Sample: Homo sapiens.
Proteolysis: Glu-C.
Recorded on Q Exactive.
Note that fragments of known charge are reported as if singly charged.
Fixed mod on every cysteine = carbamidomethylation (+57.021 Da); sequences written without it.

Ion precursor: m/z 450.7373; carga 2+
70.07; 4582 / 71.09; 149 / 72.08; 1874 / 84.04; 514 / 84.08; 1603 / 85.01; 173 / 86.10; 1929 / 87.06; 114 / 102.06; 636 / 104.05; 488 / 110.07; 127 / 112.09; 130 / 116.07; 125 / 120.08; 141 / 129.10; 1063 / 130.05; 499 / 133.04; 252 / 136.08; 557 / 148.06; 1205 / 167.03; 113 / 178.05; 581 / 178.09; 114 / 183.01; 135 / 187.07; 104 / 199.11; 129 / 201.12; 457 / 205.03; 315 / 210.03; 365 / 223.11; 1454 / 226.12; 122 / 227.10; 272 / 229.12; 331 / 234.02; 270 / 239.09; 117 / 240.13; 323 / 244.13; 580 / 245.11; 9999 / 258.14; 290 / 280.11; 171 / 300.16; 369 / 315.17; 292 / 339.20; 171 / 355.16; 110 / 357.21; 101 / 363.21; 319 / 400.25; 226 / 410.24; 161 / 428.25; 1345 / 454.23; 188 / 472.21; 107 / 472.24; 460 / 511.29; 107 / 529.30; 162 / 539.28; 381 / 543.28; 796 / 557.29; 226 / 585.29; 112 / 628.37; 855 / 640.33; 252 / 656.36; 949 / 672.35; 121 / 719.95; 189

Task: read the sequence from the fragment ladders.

With m/z 450.7373 and charge 2+, the precursor has a neutral mass of 899.460 Da.

y-ion series, C-terminus onward, starting at 19.018 (water plus a proton):
y1 148.06: +129.04 = E
y2 245.11: +97.05 = P
y? 672.35: +427.24 = a gap of unknown composition
MH+ minus the last y ion: 228.12 = a gap (could be D + L/I, or E + V, in either order)

Beginning at a proton (1.007), read the b ions from the N-terminus:
b2 229.12: +228.11 = a gap (could be D + L/I, or E + V, or M + P, in either order)
b3 357.21: +128.09 = K
b4 472.24: +115.03 = D
b5 543.28: +71.04 = A
b6 656.36: +113.08 = L/I
Remainder from the last b ion to MH+ minus water: 226.10 = a gap (could be E + P, in either order)

These steps get as far as <gap 228.11>KDALPE, leaving the gaps open. Read L as L or I.

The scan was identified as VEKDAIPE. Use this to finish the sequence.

Gap 228.11 -> VE (228.111)
Whole peptide: calculated 899.460 Da, measured 899.460.

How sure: 0.99
Marked peaks:
P immonium 70.07
V immonium 72.08
E-H2O immonium 84.04
K-NH3 immonium 84.08
L/I immonium 86.10
E immonium 102.06
y1-H2O 130.05
y1 148.06
int. DA 187.07
a2 201.12
y2-H2O 227.10
b2 229.12
int. EK-H2O 240.13
int. KD 244.13
y2 245.11
int. EK 258.14
int. DAI 300.16
int. KDA 315.17
b3-H2O 339.20
b3 357.21
int. KDAI 428.25
b4-H2O 454.23
b4 472.24
b5 543.28
a6 628.37
b6 656.36
y6 672.35